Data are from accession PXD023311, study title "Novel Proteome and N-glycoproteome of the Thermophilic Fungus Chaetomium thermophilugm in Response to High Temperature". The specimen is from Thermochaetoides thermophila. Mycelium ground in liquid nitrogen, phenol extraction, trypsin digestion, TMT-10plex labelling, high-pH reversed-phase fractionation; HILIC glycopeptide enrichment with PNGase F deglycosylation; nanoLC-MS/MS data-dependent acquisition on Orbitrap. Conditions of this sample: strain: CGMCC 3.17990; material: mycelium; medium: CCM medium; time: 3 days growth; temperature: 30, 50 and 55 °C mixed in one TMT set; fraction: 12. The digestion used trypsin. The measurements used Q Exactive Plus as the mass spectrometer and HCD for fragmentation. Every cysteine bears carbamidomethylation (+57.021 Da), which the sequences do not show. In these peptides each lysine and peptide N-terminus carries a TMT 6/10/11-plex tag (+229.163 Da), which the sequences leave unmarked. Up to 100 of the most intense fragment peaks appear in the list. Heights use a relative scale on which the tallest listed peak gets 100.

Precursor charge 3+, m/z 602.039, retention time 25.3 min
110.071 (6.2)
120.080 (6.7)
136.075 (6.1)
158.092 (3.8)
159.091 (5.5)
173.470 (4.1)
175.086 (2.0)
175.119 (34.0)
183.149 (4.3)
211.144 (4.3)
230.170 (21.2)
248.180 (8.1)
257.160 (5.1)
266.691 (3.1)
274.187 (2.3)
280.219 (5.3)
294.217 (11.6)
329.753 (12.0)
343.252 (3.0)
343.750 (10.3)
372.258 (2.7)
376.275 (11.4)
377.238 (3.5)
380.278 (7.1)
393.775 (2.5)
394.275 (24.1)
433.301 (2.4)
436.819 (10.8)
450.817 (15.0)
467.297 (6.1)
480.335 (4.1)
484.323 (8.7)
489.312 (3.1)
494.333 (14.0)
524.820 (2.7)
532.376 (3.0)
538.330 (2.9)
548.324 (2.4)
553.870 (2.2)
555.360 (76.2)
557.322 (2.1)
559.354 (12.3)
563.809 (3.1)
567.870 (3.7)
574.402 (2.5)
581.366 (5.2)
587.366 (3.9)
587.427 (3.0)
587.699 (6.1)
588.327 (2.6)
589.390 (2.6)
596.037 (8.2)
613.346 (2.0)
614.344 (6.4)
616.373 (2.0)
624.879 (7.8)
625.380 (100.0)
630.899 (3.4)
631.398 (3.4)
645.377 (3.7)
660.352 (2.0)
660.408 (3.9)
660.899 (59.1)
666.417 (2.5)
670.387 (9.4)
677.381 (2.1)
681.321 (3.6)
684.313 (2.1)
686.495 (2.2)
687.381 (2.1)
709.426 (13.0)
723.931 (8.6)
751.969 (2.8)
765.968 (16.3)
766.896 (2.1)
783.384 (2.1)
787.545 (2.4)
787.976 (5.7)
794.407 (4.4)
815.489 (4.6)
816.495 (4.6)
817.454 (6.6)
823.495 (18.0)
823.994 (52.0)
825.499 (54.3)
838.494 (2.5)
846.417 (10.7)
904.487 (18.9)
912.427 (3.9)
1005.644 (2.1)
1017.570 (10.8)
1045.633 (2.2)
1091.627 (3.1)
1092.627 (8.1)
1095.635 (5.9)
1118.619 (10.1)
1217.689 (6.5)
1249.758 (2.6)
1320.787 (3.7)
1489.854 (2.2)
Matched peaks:
120.080	F immonium
158.092	y1-NH3+
175.119	y1+
183.149	internal-PL-CO
211.144	internal-PL
230.170	whole tag
257.160	y2-NH3+
274.187	y2+
294.217	b1++
343.750	b2++
394.275	b3++
450.817	b4++
467.297	y4-NH3+
484.323	y4+
494.333	b5++
538.330	y5-NH3+
555.360	y5+
559.354	b6-NH3++
567.870	b6++
587.427	b1+
596.037	p-H2O+++
616.373	b7-H2O++
625.380	b7++
660.899	b8++
670.387	y6+
686.495	b2+
709.426	b9++
765.968	b10++
787.545	b3+
817.454	y7+
904.487	y8+
1017.570	y9+
1118.619	y10+
1217.689	y11+
1249.758	b7+
1320.787	b8+
Possible identities:
* KVTLSFDAPLVR [0.99]
Mods: only the fixed ones
Share of listed intensity explained: 58%
Cleavages seen: 11 of 11
Precursor neutral mass: 1803.095 Da
Order not fixed by the main ion series: none